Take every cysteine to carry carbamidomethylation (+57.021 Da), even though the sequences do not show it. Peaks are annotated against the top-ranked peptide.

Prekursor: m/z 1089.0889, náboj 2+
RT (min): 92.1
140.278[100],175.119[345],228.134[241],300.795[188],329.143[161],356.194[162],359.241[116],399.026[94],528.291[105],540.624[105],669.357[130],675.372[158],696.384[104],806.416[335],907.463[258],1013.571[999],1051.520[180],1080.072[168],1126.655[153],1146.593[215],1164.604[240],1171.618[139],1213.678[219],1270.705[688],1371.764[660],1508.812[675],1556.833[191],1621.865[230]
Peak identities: {"175.119": "y1+ +R", "359.241": "y3+ +AL", "675.372": "y6+ +QST", "1013.571": "y9+ +PQI", "1126.655": "y10+ +L", "1213.678": "y11+ +S", "1270.705": "y12+ +G", "1371.764": "y13+ +T", "1508.812": "y14+ +H", "228.134": "b2+ +VQ", "356.194": "b3+ +Q", "669.357": "b6+ +AEL", "806.416": "b7+ +H", "907.463": "b8+ +T", "1051.520": "b10+ +GS", "1164.604": "b11+ +L", "1146.593": "b11-H2O+", "1080.072": "precursor-H2O++", "329.143": "internal QAE"}
Top candidate: VQQAELHTGSLPQIQSTALR - 0.99
Precursor mass error: +1.5 ppm; Bond coverage: 11 of 19; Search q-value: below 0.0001; Neutral mass: 2176.163 Da

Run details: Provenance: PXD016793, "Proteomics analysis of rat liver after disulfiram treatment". organism=Rattus norvegicus. Recorded for this sample: strain: Sprague-Dawley; material: liver; treatment: disulfiram; dose: 100 mg/kg body weight; medium: standard diet; time: 12 weeks. Proteolysis: trypsin. How were the spectra acquired? On Q Exactive, using HCD.